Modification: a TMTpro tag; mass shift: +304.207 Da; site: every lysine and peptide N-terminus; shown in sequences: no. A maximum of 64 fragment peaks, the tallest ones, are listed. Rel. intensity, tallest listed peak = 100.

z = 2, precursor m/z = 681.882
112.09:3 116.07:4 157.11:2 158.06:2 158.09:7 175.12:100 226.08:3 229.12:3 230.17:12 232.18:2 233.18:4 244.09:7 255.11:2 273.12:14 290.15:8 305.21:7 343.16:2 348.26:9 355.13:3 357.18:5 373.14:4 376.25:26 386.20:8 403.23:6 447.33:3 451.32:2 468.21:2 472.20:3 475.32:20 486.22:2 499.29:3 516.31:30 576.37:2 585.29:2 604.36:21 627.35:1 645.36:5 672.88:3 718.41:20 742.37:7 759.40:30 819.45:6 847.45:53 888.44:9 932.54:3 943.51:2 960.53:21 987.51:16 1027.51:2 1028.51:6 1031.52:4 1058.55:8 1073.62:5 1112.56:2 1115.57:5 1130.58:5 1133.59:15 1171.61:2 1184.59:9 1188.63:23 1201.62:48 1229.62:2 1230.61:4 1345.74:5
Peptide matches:
#1 AVENELLDR (confident, 99%)
Monoisotopic mass: 1361.7475 Da
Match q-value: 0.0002
Measured neutral mass: 1361.749 Da
Interpreted peaks:
112.09 3 immonium R-NH3
116.07 4 n/a
157.11 2 y1-H2O+
158.06 2 n/a
158.09 7 y1-NH3+
175.12 100 y1+
226.08 3 EN-H2O internal
229.12 3 VE internal
230.17 12 n/a
232.18 2 n/a
233.18 4 n/a
244.09 7 EN internal
255.11 2 n/a
273.12 14 y2-NH3+
290.15 8 y2+
305.21 7 whole tag
343.16 2 VEN internal
348.26 9 a1+
355.13 3 ENE-H2O internal
357.18 5 NEL internal
373.14 4 ENE internal
376.25 26 b1+
386.20 8 y3-NH3+
403.23 6 y3+
447.33 3 a2+
451.32 2 n/a
468.21 2 n/a
472.20 3 VENE internal
475.32 20 b2+
486.22 2 ENEL internal
499.29 3 y4-NH3+
516.31 30 y4+
576.37 2 a3+
585.29 2 n/a
604.36 21 b3+
627.35 1 y5-H2O+
645.36 5 y5+
672.88 3 precursor-H2O++
718.41 20 b4+
742.37 7 y6-NH3+
759.40 30 y6+
819.45 6 a5+
847.45 53 b5+
888.44 9 y7+
932.54 3 a6+
943.51 2 b6-NH3+
960.53 21 b6+
987.51 16 y8+
1027.51 2 n/a
1028.51 6 n/a
1031.52 4 n/a
1058.55 8 n/a
1073.62 5 b7+
1112.56 2 n/a
1115.57 5 n/a
1130.58 5 n/a
1133.59 15 n/a
1171.61 2 b8-NH3+
1184.59 9 n/a
1188.63 23 n/a
1201.62 48 n/a
1229.62 2 n/a
1230.61 4 n/a
1345.74 5 n/a

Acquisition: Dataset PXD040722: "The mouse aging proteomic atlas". Sample: Mus musculus. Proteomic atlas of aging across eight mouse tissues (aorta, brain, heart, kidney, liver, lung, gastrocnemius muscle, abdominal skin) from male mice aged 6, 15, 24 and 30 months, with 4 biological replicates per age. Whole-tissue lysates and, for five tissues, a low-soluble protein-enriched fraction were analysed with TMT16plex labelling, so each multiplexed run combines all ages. The sample: strain: C57BL/6J; genotype: wild type; mixed in run: ages 6, 15, 24 and 30 months. Proteins were digested with trypsin. Which instrument? Orbitrap Fusion Lumos.